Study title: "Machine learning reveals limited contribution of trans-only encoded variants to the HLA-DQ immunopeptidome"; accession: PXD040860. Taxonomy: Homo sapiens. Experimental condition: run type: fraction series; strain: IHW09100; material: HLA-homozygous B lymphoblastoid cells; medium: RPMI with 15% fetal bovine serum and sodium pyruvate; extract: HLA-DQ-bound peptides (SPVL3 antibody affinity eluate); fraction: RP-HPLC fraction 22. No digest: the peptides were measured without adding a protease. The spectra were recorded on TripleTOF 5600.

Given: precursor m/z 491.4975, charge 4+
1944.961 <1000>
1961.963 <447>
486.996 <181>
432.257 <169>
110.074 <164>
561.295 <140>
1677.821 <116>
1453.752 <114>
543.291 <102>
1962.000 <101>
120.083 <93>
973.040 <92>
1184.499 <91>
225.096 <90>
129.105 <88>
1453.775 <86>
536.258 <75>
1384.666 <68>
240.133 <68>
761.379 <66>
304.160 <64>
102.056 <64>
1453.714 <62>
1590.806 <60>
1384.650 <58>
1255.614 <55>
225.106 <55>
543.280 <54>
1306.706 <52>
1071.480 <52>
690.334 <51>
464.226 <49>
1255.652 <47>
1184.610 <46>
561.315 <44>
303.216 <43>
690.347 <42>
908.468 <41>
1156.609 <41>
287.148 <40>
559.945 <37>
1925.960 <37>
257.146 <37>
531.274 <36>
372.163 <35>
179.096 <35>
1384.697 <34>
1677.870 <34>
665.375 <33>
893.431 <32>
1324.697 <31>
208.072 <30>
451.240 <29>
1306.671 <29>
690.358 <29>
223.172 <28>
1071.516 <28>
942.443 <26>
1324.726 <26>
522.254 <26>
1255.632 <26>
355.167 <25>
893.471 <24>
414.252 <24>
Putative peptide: EGVSHFFRELAEEKRE
Estimated confidence: high, 99%
Error: +0.7 ppm
Share of listed intensity explained: 37%
Cleavages seen: 10 of 15
From protein: Ferritin light chain (FTL, P02792)
Residues: 46-61
Organism: Homo sapiens
Precursor neutral mass: 1961.961 Da
Fragment annotation:
y2 304.160
y3 432.257
y4 561.295
y5 690.347
y6 761.379
y10 1306.671
y11 1453.752
y12 1590.806
y13 1677.821
y13(3+) 559.945
b15(2+) 908.468
y3-H2O 414.252
y4-H2O 543.291
b4-H2O 355.167
b8-H2O 942.443
b9-H2O 1071.516
b9-H2O(2+) 536.258
b10-H2O 1184.610
b11-H2O 1255.614
b12-H2O 1384.666
a1 102.056
precursor-H2O(4+) 486.996
int. SHF 372.163
int. FFR 451.240
imm(H) 110.074
imm(F) 120.083